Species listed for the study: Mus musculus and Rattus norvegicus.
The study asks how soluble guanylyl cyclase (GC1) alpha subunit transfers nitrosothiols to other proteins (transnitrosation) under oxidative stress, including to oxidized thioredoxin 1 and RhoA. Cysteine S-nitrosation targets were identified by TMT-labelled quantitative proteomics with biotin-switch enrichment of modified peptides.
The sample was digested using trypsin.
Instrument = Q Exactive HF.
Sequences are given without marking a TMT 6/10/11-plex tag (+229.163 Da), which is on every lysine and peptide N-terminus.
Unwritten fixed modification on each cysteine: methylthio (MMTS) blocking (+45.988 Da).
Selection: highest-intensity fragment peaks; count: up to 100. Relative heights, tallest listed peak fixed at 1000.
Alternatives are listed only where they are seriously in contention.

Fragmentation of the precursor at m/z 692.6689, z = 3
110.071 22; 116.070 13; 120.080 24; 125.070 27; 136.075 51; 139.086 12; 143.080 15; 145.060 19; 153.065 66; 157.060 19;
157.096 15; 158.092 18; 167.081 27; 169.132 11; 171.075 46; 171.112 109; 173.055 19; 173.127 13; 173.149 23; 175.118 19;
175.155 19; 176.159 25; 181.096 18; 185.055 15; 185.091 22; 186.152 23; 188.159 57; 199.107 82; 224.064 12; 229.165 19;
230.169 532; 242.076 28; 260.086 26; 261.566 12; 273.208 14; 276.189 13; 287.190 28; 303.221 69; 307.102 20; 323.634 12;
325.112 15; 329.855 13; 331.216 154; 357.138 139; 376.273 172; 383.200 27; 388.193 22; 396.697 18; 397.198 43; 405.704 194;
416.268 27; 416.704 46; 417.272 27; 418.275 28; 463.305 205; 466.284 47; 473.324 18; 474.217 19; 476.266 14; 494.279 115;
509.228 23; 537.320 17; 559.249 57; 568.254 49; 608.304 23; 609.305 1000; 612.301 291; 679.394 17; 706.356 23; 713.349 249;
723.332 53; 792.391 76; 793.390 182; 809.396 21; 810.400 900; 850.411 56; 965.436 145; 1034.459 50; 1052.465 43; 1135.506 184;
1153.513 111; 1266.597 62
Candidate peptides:
* TYDPSGDSTLPTCSK (prob. 0.99)
Monoisotopic mass: 2074.9957 Da; Precursor mass error: -5.2 ppm; Cleavages seen: 14 of 14; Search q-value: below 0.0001; Precursor neutral mass: 2074.985 Da
Peak assignments:
136.08	imm Y
145.06	internal SG
157.10	internal PS-28
167.08	internal PS-18
171.11	internal PT-28
173.06	internal GD
181.10	internal PT-18
185.09	internal PS
199.11	internal PT
230.17	cleaved tag
242.08	internal SGD-18
260.09	internal SGD
303.22	a1
331.22	b1
357.14	internal DPSG
376.27	y1
396.70	y5-18^2
405.70	y5^2
463.31	y2
466.28	a2
476.27	b2-18
494.28	b2
609.31	b3
612.30	y3
706.36	b4
713.35	y4
792.39	y5-18
793.39	b5
810.40	y5
850.41	b6
965.44	b7
1034.46	b8-18
1052.47	b8
1135.51	b9-18
1153.51	b9
1266.60	b10